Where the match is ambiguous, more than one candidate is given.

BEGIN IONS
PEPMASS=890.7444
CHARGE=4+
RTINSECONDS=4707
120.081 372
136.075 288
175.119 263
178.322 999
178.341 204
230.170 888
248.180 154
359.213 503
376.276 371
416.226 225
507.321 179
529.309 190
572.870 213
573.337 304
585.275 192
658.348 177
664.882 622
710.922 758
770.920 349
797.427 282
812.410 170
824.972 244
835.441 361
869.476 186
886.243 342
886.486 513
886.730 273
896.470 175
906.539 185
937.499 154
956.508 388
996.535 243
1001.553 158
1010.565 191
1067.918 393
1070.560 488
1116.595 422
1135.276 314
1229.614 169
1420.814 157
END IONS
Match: (tmt)-EPSLK(tmt)NSNPDEIEIDFETLK(tmt)PSTLR (90%)
Molecular formula: C149[13C]12H262N35[15N]3O51 | Monoisotopic mass: 3558.9390 Da | Matched intensity: 66% | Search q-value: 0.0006 | Measured neutral mass: 3558.948 Da | Residues whose order the peaks leave open: P2-K5, N6-N8, P9-D10, I12-E13, I14-D15, F16-E17, T18-K20, P21-L24
Fragment assignments: 175.119 -> y(1) | 573.337 -> y(5) | 572.870 -> y(8)++ | 1420.814 -> y(10) | 710.922 -> y(10)++ | 824.972 -> y(12)++ | 1010.565 -> y(15)++ | 1116.595 -> y(17)++ | 1067.918 -> y(24)+++ | 359.213 -> b(1) | 507.321 -> b(5)++ | 664.882 -> b(8)++ | 770.920 -> b(10)++ | 835.441 -> b(11)++ | 956.508 -> b(13)++ | 1070.560 -> b(15)++ | 996.535 -> b(20)+++ | 1001.553 -> y(15)-H2O++ | 886.243 -> prec-H2O++++ | 886.486 -> prec-NH3++++ | 120.081 -> immonium F | 230.170 -> whole tag | 886.730 -> prec-NH3++++ isotope

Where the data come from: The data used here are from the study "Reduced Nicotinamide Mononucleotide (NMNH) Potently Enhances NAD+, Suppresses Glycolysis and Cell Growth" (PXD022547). organism=Homo sapiens. Recorded for this sample: material: cultured cells. The digesting enzyme was trypsin. Instrument used: Orbitrap Fusion Lumos. Fragmentation used: HCD.